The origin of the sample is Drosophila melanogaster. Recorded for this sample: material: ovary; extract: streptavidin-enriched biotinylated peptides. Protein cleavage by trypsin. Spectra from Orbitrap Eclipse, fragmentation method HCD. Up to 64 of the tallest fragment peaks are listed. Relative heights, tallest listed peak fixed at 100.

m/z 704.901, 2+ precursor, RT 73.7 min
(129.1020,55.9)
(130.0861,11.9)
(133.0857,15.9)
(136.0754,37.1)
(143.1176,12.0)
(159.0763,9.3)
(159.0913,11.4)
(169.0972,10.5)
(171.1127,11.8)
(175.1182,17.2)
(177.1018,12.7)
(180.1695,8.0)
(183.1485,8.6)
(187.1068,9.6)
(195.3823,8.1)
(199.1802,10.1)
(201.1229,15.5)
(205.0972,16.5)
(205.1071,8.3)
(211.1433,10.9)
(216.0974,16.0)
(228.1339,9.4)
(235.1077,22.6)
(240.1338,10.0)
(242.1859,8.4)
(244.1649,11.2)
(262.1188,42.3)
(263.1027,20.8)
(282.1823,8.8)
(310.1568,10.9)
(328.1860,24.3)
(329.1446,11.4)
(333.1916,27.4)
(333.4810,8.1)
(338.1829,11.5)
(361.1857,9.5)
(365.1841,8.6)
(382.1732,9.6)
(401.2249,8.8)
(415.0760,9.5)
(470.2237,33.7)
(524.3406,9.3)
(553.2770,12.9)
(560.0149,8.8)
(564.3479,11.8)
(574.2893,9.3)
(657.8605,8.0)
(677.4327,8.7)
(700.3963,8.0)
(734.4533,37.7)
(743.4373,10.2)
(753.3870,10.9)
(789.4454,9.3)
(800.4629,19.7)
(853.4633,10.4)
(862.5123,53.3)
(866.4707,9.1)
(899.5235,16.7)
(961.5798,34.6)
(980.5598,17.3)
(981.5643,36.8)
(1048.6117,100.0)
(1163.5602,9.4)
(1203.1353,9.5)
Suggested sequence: GFGVSVQGIIIYR [99%]
Mods: none | Formula: C66H105N17O17 | Monoisotopic mass: 1407.7874 Da | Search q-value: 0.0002 | Species: Drosophila melanogaster
Peak identities:
immonium Y 136.08
y1 175.12
a2 177.10
b2 205.10
b3 262.12
a4 333.19
y2 338.18
b4 361.19
y4 564.35
y5 677.43
y6 734.45
y7 862.51
y8 961.58
y9 1048.61